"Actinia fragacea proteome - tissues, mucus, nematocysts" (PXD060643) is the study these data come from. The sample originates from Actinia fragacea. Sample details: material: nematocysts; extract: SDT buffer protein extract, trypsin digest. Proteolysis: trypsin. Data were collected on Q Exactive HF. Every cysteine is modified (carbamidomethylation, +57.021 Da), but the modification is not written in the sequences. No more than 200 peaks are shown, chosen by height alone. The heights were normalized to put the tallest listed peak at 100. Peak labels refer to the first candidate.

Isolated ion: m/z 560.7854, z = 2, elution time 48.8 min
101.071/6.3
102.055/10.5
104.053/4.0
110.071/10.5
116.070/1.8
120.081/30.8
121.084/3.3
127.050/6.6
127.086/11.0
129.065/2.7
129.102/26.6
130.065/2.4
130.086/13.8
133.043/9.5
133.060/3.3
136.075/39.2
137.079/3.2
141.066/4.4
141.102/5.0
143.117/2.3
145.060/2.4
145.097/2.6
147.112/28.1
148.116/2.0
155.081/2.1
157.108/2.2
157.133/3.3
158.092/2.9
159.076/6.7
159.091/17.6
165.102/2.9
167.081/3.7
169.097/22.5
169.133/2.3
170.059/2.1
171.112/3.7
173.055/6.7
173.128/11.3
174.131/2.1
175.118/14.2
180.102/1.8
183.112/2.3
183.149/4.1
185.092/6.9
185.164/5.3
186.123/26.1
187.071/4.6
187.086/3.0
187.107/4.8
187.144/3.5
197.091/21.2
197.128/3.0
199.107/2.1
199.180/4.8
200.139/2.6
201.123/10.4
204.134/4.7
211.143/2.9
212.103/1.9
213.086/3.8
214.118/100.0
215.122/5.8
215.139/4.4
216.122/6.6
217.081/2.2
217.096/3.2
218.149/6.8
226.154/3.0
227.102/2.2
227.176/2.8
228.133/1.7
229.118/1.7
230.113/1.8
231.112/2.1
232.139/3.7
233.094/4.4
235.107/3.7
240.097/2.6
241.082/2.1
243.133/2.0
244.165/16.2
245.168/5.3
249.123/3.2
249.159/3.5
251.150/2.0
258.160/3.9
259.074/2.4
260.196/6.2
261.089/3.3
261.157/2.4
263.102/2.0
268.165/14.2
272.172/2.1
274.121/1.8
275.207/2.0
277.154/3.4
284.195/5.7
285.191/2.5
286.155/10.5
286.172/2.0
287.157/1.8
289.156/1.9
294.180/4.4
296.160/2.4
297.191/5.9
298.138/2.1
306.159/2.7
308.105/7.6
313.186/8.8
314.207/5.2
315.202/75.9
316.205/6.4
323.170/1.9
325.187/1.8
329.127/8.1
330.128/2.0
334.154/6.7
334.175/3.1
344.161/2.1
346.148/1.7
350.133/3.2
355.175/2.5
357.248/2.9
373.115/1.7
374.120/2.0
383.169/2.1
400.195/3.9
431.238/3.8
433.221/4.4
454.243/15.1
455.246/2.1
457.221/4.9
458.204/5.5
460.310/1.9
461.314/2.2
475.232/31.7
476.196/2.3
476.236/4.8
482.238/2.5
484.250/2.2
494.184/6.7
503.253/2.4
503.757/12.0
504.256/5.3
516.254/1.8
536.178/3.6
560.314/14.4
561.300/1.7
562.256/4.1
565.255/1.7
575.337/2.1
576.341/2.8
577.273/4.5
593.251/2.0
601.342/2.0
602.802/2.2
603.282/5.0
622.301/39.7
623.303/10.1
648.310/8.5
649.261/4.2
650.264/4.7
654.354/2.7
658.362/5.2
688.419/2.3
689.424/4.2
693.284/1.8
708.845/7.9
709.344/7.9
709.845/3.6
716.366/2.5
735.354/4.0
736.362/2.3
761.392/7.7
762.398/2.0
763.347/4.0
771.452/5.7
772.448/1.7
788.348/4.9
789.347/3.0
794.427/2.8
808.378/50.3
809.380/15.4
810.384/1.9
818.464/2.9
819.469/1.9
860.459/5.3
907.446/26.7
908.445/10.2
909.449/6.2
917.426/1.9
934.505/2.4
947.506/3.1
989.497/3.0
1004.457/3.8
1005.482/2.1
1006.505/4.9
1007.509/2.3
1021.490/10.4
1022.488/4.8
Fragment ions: y1 147.112; y2 218.149; y3 315.202; y4 475.232; y5 622.301; y6 808.378; y7 907.446; y8 1021.490; b2 214.118; b3 313.186; y1-H2O 129.102; y1-NH3 130.086; y2-H2O 200.139; y2-NH3 201.123; y3-H2O 297.191; y4-H2O 457.221; y4-NH3 458.204; y8-NH3 1004.457; b2-NH3 197.091; b3-NH3 296.160; b4-NH3 482.238; b6-H2O 788.348; a2 186.123; a3 285.191; int(PA-CO) 141.102; int(PA) 169.097; int(VW-CO) 258.160; int(VW) 286.155; int(WF-CO) 306.159; int(FC) 308.105; int(CPA) 329.127; int(WF) 334.154; int(NVW) 400.195; int(VWF) 433.221; int(FCPA) 476.196; int(WFC) 494.184; int(VWFC) 593.251; imm(F) 120.081; imm(C(cam)) 133.043; imm(W) 159.091; imm(F) isotope 121.084; y1 isotope 148.116; b2 isotope 215.122; int(VW) isotope 287.157; y3 isotope 316.205; int(CPA) isotope 330.128; y4 isotope 476.236; y5 isotope 623.303; b6-H2O isotope 789.347; y6 isotope 809.380; y6 2nd isotope 810.384; y7 isotope 908.445; y7 2nd isotope 909.449; y8 isotope 1022.488
Candidate sequences:
1) VNVWFCPAK (99%)
Error: +2.4 ppm
Intensity explained: 54%
Bonds covered: 8 of 8
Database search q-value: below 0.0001
Protein match: Uncharacterized protein LOC116290232 (LOC116290232, A0A6P8H9G2)
Position in protein: 142-150
Neutral mass: 1119.556 Da
Order not shown by the fragments: none